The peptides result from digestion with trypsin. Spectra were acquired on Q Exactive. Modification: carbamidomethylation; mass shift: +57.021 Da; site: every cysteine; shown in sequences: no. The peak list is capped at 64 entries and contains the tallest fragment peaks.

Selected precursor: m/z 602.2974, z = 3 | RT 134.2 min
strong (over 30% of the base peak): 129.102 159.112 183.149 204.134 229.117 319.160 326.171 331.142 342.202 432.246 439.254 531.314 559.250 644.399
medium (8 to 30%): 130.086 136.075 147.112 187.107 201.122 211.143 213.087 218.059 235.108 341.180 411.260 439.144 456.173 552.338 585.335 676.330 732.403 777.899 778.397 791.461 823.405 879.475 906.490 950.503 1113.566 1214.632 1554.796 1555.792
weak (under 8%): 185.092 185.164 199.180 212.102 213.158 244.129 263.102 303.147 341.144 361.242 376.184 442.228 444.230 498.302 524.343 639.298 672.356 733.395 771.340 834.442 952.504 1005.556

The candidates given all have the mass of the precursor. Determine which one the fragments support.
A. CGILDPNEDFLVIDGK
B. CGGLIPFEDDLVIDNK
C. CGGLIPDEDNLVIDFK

(A)
The matched b and y ions number 12 for A, 3 for B and 2 for C.

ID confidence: high
Ion assignments:
ion	m/z
y1	147.112
y2	204.134
y3	319.160
y4	432.246
y5	531.314
y6	644.399
y7	791.461
y8	906.490
b2	218.059
b3	331.142
b4	444.230
b5	559.250
y1-H2O	129.102
y1-NH3	130.086
y2-NH3	187.107
a3	303.147
internal LDP	326.171
internal PNE	341.144
internal ILD	342.202
internal DFL	376.184
internal ILDP	439.254
internal DPNE	456.173